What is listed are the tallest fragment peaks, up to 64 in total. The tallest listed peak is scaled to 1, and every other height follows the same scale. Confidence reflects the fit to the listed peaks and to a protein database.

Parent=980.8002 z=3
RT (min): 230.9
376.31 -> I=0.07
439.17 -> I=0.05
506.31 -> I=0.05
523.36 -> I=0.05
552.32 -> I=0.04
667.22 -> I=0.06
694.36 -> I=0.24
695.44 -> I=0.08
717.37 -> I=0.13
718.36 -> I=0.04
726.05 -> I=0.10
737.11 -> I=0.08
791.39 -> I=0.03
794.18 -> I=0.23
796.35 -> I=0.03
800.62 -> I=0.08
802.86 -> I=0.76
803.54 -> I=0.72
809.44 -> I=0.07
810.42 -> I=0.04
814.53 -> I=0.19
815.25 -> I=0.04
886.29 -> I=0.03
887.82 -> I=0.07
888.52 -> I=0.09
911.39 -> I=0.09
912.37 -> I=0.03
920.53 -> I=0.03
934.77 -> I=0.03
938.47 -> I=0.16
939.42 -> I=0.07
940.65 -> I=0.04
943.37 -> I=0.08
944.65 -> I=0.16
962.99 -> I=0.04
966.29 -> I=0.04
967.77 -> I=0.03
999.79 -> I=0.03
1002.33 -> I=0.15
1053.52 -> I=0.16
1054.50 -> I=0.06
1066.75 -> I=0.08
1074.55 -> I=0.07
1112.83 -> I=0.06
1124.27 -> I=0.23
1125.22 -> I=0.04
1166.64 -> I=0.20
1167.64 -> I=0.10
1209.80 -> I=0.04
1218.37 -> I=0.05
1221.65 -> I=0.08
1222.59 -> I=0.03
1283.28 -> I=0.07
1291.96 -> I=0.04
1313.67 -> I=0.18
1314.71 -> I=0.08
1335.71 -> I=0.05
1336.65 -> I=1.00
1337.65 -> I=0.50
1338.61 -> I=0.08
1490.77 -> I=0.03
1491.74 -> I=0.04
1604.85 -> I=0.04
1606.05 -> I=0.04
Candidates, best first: {"(tmt)-EFPNPEMFDPGHFLDEN(deam)GNFK(tmt)": "highly likely, 95%"}
Mods: a TMT 6/10/11-plex tag on the N-terminus, deamidation on N17 and a TMT 6/10/11-plex tag on K21
Elemental formula: C129[13C]8H192N28[15N]2O40S
Theoretical neutral mass: 2939.3842 Da
Intensity explained: 72%
Cleavages seen: 13 of 20
Observed mass: 2939.379 Da
Stretches of unproven order: E1-E6, P10-G11, G18-N19
Peak annotations:
mz,ion
1336.65,b9
802.86,y12 2+
1337.65,b9 iso1
694.36,y4
794.18,y12-H2O 2+
1124.27,b17 2+
1166.64,y8
814.53,b5 or b12 2+
1313.67,y9
938.47,y6
1053.52,y7
944.65,b14 2+
1002.33,b15 2+
717.37,b4 or b10 2+
1167.64,y8 iso1
726.05,y10 2+
1221.65,b8
737.11,b11-H2O 2+
1066.75,b16 2+
1314.71,y9 iso1
943.37,b6
695.44,y4 iso1
809.44,y5
939.42,y6 iso1
1074.55,b7
376.31,y1
1054.50,y7 iso1
523.36,y2
1604.85,y12
810.42,y5 iso1
1222.59,b8 iso1
920.53,y6-H2O
796.35,b5-H2O
791.39,y5-H2O

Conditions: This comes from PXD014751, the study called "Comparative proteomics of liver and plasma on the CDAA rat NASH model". The origin of the sample is Rattus norvegicus. Conditions of this sample: strain: Han Wistar (RjHan:WI); time: 12 weeks on diet; diet: CDAA and CSAA animals mixed in one TMT plex. The proteins had been digested by trypsin. The fragmentation method was CID, and the measurements were made on Orbitrap Fusion Lumos. Fragments were measured at unit resolution, so match them within 0.5 m/z.